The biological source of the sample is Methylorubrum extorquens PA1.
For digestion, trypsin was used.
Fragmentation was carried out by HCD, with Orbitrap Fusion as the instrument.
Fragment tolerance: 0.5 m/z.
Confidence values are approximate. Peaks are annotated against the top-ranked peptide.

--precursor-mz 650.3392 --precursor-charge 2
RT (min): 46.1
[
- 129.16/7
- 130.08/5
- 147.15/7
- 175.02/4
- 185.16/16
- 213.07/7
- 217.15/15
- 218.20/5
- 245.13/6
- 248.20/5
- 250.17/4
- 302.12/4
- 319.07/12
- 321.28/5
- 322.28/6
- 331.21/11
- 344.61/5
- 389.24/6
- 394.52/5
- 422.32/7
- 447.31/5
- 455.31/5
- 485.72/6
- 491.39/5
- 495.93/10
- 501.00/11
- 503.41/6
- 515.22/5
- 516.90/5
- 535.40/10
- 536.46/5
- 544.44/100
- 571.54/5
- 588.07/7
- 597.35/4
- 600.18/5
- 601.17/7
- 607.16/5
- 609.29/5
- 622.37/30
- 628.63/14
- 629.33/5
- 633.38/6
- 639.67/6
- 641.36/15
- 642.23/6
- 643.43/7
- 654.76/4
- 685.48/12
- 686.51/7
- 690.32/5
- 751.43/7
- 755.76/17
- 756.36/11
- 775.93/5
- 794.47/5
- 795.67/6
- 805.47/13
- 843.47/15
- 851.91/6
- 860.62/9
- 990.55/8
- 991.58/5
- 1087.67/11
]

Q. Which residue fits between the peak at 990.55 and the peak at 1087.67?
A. Gap 97.12: proline (P), residue mass 97.05.

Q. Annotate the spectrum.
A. y1 = 175.02, y3 = 389.24, y6 = 756.36, y7 = 843.47, y7++ = 422.32, y8 = 990.55, y8++ = 495.93, y9 = 1087.67, y9-H2O++ = 535.40, a2 = 185.16, b5 or y9++ = 544.44, y8 13C = 991.58

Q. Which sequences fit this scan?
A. VLPFSDHDTLR - 0.99

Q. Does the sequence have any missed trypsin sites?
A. None.

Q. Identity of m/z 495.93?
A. m/z 495.93 is identified as y8++, representing the last 8 residues (FSDHDTLR), charge 2+.